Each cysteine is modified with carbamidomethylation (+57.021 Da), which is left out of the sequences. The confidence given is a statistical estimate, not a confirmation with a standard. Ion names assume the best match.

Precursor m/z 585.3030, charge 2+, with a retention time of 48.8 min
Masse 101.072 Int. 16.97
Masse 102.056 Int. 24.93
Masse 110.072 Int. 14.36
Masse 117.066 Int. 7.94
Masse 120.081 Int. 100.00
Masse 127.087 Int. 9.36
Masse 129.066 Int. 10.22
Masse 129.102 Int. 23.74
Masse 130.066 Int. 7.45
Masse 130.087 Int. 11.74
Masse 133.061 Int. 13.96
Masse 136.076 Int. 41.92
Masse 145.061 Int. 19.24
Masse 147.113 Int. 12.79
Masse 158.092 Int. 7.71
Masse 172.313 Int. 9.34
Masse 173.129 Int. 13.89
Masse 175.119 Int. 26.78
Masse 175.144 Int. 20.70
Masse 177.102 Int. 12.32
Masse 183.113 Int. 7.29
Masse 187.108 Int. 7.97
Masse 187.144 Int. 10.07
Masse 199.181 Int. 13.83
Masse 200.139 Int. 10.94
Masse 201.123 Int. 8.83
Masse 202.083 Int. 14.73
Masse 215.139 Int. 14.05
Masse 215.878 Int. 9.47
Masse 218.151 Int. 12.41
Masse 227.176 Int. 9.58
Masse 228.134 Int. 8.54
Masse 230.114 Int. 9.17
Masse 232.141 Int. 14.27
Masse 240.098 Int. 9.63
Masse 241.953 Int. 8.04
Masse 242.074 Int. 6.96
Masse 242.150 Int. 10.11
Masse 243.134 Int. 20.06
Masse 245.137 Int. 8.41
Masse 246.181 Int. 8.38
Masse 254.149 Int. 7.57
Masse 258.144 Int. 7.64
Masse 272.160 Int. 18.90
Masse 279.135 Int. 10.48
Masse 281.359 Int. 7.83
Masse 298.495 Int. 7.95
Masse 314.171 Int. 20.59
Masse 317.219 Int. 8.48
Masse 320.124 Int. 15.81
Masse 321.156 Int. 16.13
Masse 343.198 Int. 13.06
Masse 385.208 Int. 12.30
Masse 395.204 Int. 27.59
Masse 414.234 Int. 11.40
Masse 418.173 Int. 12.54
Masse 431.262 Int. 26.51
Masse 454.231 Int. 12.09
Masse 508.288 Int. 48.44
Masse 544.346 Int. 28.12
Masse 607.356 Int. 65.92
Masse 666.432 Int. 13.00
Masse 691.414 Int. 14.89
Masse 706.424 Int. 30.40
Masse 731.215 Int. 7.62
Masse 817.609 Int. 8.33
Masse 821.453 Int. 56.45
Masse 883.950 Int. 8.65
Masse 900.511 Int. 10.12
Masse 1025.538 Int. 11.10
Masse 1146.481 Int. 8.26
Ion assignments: 175.119 y1, 232.141 y2, 395.204 y3, 508.288 y4, 607.356 y5, 706.424 y6, 821.453 y7, 1025.538 y9, 145.061 b2, 202.083 b3, 158.092 y1-17, 117.066 a2, 314.171 DVV internal, 320.124 GFD internal, 120.081 immonium F, 136.076 immonium Y
Rank 1: SGGFDVVLYGR
Posterior probability: 99%
Alternatives: n/a
PTMs: none
Molecular formula: C53H80N14O16
Intensity explained: 43%
Backbone bonds with an ion: 9 of 10
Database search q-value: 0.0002
Protein: Conserved protein (Rv3237c, O05882)
Protein's organism: Mycobacterium tuberculosis
Neutral mass: 1168.591 Da
Order taken from the database: S1-G2

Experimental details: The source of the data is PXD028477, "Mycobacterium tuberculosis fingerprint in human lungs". The study covers Homo sapiens and Mycobacterium tuberculosis H37Rv. Enzyme used for proteolysis: trypsin. The spectra were recorded on Q Exactive HF-X.